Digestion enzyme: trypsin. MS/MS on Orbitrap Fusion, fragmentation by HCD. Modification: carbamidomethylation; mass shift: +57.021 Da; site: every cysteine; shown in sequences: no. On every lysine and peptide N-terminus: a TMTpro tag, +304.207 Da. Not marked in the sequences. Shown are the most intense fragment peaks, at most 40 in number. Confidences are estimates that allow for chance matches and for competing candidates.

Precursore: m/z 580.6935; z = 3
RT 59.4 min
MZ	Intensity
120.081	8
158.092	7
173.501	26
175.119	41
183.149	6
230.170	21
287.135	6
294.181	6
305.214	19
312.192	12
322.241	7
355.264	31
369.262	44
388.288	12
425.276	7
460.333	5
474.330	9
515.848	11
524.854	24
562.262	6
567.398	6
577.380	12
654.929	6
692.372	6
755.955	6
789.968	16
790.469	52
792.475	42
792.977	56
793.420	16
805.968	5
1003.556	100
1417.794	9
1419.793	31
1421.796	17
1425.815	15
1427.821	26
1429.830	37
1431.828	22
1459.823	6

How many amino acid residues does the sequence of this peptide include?
Peptide length = 9 residues.

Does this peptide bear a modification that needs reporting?
No, none to report.

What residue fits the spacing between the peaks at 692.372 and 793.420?
The spacing comes out at 101.048. That corresponds to threonine (T), residue mass 101.048.

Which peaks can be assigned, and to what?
[(175.119, "y(1)"), (692.372, "y(5)"), (793.420, "y(6)"), (1003.556, "y(8)"), (369.262, "b(1)^2"), (474.330, "b(3)^2"), (524.854, "b(4)^2"), (654.929, "b(6)^2"), (158.092, "y(1)-17"), (287.135, "y(2)-17"), (562.262, "y(4)-17"), (515.848, "b(4)-18^2"), (294.181, "PIT-18 internal"), (312.192, "PIT internal"), (425.276, "PITI internal"), (120.081, "immonium F"), (305.214, "intact tag")]

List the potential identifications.
KPITIFQER, very strong, 98%

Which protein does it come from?
Glyceraldehyde-3-phosphate dehydrogenase (Gapdh, P04797), residues 70 to 78; number of other genes with the same peptide: 6.